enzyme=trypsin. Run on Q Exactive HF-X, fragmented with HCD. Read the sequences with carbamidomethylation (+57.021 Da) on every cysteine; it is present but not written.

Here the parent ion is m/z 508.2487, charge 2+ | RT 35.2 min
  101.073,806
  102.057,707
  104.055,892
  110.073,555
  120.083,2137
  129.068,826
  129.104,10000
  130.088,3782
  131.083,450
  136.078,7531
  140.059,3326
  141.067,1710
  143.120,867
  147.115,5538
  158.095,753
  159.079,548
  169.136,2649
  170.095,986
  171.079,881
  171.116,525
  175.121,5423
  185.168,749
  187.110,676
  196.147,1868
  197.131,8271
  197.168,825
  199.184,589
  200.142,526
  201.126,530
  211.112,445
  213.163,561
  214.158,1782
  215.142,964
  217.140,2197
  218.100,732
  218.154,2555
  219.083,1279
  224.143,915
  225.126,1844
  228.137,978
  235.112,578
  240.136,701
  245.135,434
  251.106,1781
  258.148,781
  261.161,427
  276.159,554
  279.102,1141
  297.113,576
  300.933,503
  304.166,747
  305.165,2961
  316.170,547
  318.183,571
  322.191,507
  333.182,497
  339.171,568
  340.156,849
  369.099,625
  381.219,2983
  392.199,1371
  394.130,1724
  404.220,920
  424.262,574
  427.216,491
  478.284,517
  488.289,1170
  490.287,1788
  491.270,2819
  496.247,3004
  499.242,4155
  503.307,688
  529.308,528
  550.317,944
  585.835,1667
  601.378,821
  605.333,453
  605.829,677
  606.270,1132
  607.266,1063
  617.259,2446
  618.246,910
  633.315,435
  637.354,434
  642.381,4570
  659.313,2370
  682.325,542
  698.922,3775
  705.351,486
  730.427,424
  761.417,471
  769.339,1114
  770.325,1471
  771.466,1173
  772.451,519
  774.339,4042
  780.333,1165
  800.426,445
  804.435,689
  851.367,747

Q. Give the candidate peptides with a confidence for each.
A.
* QLDYDYAK: 99%

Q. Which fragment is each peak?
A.
147.12 → y(1)
218.15 → y(2)
381.22 → y(3)
496.25 → y(4)
659.31 → y(5)
774.34 → y(6)
129.10 → y(1)-H2O
130.09 → y(1)-NH3
200.14 → y(2)-H2O
201.13 → y(2)-NH3
224.14 → b(2)-H2O
225.13 → b(2)-NH3
339.17 → b(3)-H2O
340.16 → b(3)-NH3
617.26 → b(5)-H2O
618.25 → b(5)-NH3
780.33 → b(6)-H2O
851.37 → b(7)-H2O
101.07 → a(1)
214.16 → a(2)
499.24 → precursor-H2O++
394.13 → internal-DYD
136.08 → Imm-Y

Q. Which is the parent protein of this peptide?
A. 3-oxoacyl-ACP reductase (RAK27_14920, A0AAW9JWG1, Carnobacterium maltaromaticum), residues 171 to 178.

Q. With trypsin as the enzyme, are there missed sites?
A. Missed sites: 0.